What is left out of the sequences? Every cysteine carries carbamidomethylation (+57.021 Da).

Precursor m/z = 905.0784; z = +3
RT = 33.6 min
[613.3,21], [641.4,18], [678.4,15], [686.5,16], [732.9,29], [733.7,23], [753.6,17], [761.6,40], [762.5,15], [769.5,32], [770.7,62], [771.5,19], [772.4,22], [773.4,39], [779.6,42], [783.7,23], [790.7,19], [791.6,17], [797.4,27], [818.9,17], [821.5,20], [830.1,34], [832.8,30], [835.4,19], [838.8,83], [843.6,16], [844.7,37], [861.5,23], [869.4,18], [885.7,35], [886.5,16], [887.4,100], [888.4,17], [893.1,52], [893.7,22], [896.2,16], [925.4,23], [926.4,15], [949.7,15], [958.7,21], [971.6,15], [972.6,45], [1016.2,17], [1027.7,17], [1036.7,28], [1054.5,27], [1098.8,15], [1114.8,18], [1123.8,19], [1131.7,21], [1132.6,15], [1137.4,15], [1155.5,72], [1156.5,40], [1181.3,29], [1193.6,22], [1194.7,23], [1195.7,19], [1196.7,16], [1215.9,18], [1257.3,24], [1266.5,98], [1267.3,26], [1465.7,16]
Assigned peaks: -
Rank 1: no reliable match

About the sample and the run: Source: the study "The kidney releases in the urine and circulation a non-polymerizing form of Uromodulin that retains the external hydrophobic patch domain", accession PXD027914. Species sampled: Homo sapiens. Experimental condition: method: Orbitrap Fusion Lumos, chymotrypsin digest, CID. For digestion, chymotrypsin was used. The fragments were produced by CID. Fragment masses are of low resolution, good to about 0.5 m/z.